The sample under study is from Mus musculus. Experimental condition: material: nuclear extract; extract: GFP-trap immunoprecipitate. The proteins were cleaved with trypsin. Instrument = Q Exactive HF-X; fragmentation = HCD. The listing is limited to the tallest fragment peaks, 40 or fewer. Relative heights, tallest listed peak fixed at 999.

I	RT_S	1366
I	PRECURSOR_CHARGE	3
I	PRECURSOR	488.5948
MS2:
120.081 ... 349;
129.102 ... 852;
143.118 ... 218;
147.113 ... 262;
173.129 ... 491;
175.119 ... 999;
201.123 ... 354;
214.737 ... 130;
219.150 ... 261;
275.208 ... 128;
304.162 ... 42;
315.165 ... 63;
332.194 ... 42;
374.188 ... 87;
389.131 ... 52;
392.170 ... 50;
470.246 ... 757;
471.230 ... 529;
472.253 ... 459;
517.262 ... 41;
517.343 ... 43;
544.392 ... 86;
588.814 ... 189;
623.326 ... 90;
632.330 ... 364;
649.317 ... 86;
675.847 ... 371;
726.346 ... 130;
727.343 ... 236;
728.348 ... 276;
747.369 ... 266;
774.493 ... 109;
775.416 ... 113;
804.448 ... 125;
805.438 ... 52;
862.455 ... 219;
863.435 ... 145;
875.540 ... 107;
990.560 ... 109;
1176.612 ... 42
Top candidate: LSSGEDTTELRKK
Conf.: confident
Not ruled out: nothing close
PTMs: none
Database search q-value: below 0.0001
Protein match: RNA-binding protein 27 (Rbm27, Q5SFM8)
Position in protein: 914-926
Species: Mus musculus
Precursor neutral mass: 1462.763 Da
Residues the ladder does not order: G4-E5, D6-E9, L10-R11
Explained peaks: 129.102 y1-H2O+ | 147.113 y1+ | 173.129 a2+ | 201.123 b2+ | 275.208 y2+ | 389.131 int SGED | 544.392 y4+ | 588.814 y10++ | 623.326 y11-H2O++ | 632.330 y11++ | 675.847 y12++ | 990.560 y8+ | 1176.612 y10+